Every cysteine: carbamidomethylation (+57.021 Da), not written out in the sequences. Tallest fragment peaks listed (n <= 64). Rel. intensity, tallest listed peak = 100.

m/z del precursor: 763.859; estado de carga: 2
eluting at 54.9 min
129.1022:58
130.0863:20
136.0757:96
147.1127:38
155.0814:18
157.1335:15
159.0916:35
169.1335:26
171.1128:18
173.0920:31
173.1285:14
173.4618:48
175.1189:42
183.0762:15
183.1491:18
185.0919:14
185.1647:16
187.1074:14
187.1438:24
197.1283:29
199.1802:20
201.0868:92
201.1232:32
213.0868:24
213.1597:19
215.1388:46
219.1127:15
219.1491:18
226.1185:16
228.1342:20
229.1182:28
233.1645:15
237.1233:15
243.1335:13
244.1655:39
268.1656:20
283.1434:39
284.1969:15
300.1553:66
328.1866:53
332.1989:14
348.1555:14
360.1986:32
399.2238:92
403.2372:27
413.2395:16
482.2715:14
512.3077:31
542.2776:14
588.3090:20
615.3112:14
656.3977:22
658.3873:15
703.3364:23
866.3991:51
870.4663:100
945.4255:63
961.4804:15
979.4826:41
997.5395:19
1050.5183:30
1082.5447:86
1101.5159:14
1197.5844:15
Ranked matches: {"EAEFALYDIDGQR": "99%"}
Mods: none; Chemical formula: C67H99N17O24; Share of listed intensity explained: 27%; Backbone bonds with an ion: 9 of 12; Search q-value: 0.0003; Observed mass: 1525.703 Da; Order taken from the database: E1-A2, I9-D10, G11-Q12
Peaks accounted for: {"imm Y": 136.08, "a(2)": 173.09, "y(1)": 175.12, "b(2)-18": 183.08, "b(2)": 201.09, "int(FAL)": 332.20, "int(AEF)": 348.16, "y(3)": 360.20, "y(5)": 588.31, "y(6)": 703.34, "y(7)": 866.40, "y(8)-18": 961.48, "y(8)": 979.48, "y(9)": 1050.52, "y(10)": 1197.58}

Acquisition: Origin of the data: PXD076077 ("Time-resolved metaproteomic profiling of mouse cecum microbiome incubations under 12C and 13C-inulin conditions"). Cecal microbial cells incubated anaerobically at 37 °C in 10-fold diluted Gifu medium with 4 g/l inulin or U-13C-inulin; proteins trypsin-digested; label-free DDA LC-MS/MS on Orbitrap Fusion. The digesting enzyme was trypsin. Data were collected with HCD fragmentation on Orbitrap Fusion.